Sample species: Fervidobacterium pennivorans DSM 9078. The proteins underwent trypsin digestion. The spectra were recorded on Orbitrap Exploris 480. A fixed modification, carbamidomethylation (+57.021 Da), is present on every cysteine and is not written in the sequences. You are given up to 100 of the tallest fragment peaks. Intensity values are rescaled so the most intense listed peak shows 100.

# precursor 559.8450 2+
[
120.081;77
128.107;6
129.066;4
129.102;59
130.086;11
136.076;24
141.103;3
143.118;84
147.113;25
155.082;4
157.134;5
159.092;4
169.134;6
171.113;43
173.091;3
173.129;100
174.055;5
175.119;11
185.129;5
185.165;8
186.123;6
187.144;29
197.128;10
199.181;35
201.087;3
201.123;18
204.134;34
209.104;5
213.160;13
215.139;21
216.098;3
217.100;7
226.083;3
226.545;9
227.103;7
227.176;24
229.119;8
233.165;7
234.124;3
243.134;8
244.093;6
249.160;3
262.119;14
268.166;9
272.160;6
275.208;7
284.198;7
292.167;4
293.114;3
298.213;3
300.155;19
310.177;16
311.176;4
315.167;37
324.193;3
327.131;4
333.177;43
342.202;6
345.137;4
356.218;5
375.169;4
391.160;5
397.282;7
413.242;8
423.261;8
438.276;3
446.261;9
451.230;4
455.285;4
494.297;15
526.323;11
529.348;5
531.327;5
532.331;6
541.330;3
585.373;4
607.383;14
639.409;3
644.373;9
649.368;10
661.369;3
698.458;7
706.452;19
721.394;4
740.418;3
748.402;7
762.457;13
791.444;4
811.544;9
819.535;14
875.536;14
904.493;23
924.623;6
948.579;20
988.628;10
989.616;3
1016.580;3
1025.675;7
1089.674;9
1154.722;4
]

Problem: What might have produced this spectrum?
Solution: AVEIVLAIYK 99%

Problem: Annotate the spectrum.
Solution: y_1 = 147.11, y_2 = 310.18, y_3 = 423.26, y_4 = 494.30, y_5 = 607.38, y_6 = 706.45, y_7 = 819.54, y_8 = 948.58, b_2 = 171.11, b_3 = 300.16, b_4 = 413.24, y_1-H2O = 129.10, y_1-NH3 = 130.09, y_2-H2O = 292.17, a_2 = 143.12, a_3 = 272.16, internal-VLA = 284.20, internal-LAI = 298.21, internal-VEI-H2O = 324.19, internal-VEI = 342.20, internal-IVLA = 397.28, internal-EIVL = 455.29, imm(Y) = 136.08

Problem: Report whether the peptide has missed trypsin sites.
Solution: No, none.

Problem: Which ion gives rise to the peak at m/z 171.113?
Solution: The ion at m/z 171.113 is b_2, corresponding to the first 2 residues (AV), charge 1+.

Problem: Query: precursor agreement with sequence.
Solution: The m/z should be 559.8446 in theory, so the error is +0.7 ppm.